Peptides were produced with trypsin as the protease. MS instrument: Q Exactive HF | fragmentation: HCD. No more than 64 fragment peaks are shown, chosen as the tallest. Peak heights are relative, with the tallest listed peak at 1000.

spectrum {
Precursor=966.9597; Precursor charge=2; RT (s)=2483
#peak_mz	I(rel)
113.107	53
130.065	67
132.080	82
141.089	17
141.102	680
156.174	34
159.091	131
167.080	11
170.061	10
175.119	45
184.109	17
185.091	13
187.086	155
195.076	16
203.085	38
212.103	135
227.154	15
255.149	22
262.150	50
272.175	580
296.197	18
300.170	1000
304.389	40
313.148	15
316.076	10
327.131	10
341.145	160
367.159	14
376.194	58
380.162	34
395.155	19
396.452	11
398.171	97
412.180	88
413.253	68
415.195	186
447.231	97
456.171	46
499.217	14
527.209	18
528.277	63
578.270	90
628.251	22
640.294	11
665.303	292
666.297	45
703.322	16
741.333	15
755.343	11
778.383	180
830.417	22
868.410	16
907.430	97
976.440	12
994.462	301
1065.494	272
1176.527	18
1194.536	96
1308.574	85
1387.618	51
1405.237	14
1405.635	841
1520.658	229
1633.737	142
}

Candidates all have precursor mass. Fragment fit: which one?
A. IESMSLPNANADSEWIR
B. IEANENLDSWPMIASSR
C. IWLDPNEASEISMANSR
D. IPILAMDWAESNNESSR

IWLDPNEASEISMANSR, listed as C.

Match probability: 99%
Peak annotations:
- Imm-W, 159.091
- y1, 175.119
- int. PN-CO, 184.109
- int. MA, 203.085
- int. PN, 212.103
- y2, 262.150
- a2, 272.175
- b2, 300.170
- int. DPN, 327.131
- int. PNE, 341.145
- y3, 376.194
- int. PNEA, 412.180
- b3, 413.253
- int. WLD, 415.195
- y4, 447.231
- int. DPNE, 456.171
- int. PNEAS, 499.217
- b4, 528.277
- y5, 578.270
- int. PNEASE, 628.251
- y6, 665.303
- y13++, 703.322
- y7, 778.383
- b7, 868.410
- y8, 907.430
- y9-H2O, 976.440
- y9, 994.462
- y10, 1065.494
- y11-H2O, 1176.527
- y11, 1194.536
- y12, 1308.574
- y13-H2O, 1387.618
- y13, 1405.635
- y14, 1520.658
- y15, 1633.737